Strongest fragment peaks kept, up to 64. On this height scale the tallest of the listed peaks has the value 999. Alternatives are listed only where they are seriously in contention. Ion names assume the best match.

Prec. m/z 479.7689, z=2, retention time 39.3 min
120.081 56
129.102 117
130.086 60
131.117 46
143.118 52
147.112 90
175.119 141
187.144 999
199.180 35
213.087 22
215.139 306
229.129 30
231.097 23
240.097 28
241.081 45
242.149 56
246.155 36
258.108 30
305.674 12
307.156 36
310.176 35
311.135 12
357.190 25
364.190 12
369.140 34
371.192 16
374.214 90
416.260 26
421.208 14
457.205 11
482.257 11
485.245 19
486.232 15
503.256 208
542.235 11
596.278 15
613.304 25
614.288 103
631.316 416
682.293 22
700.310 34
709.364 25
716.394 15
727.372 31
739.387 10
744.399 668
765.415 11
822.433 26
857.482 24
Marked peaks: 175.119: y1 +R, 246.155: y2 +A, 374.214: y3 +Q, 503.256: y4 +E, 631.316: y5 +Q, 744.399: y6 +L, 857.482: y7 +L, 215.139: b2 +TL, 229.129: y2-NH3, 357.190: y3-NH3, 485.245: y4-H2O, 486.232: y4-NH3, 613.304: y5-H2O, 614.288: y5-NH3, 307.156: y5-H2O++, 727.372: y6-NH3, 364.190: y6-NH3++, 187.144: a2, 240.097: int. QE-H2O, 242.149: int. LQ, 258.108: int. QE, 371.192: int. LQE, 457.205: int. QEQA
Suggested sequence: TLLQEQAR [very strong]
Mass error: -1.1 ppm | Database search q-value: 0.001 | Measured neutral mass: 957.523 Da | Residues the ladder does not order: none

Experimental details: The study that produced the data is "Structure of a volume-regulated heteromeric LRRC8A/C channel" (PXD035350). Organisms in this study: Homo sapiens and Mus musculus. Proteolysis: trypsin. Instrument = Orbitrap Exploris 480.